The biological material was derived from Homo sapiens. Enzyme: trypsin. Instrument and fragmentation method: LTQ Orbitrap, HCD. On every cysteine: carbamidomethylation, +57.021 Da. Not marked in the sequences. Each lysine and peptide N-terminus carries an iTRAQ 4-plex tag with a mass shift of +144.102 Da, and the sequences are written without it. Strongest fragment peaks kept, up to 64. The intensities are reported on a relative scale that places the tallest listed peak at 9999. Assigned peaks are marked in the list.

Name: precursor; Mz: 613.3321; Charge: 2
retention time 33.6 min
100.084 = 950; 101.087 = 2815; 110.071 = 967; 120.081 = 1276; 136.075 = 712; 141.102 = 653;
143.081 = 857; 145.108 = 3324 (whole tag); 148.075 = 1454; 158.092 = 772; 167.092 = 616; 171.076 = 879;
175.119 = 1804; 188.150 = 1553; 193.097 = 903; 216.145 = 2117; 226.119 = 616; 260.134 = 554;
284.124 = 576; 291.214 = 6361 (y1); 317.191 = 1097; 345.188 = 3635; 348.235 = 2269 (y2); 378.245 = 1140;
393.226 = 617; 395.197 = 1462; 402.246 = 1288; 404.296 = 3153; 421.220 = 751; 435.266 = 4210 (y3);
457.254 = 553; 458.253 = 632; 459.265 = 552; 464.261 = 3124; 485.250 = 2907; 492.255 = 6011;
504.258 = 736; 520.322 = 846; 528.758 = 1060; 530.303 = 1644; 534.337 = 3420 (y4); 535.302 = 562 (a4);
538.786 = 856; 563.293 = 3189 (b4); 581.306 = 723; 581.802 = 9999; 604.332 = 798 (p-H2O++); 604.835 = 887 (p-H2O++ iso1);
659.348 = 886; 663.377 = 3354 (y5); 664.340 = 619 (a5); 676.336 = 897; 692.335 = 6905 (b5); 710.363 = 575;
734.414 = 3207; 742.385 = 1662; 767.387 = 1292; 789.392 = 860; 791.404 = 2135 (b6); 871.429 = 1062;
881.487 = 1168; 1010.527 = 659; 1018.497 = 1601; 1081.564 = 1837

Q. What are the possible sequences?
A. SMTVEVSGK (90%)

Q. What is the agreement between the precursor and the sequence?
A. m/z (calc) = 613.3387; error = -10.7 ppm.

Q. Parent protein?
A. Isoform 4 of Pregnancy-specific beta-1-glycoprotein 1 (PSG1, P11464-4), residues 408 to 416.